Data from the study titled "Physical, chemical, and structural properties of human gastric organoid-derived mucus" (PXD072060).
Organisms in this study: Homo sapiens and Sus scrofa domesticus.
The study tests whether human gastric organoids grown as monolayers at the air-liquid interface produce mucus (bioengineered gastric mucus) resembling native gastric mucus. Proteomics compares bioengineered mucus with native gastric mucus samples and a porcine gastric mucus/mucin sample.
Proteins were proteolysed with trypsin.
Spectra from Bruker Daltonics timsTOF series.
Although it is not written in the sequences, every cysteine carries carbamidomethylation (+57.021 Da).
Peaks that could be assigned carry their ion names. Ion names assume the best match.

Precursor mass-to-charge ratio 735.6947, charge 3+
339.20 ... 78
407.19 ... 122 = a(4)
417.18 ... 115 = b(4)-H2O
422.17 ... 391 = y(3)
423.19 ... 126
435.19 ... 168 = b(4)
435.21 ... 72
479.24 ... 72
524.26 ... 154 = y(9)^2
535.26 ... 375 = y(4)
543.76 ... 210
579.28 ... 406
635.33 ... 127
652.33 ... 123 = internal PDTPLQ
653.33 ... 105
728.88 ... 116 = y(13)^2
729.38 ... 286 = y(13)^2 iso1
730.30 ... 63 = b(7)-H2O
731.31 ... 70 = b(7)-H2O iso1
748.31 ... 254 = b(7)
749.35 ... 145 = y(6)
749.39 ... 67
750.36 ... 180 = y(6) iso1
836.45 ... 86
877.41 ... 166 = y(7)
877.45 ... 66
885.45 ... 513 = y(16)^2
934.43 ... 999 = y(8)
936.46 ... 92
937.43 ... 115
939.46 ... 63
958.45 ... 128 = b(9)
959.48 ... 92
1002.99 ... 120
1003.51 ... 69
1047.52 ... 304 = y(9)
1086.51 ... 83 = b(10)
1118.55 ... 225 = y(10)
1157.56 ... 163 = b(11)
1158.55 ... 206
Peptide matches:
1) AESFPDTPLQALGQDVICDK at M+1 [very high, 99%]
Calculated mass: 2203.0467 Da
Share of listed intensity explained: 70%
Bonds covered: 10 of 19
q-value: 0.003
Neutral mass: 2204.062 Da (M+1 peak)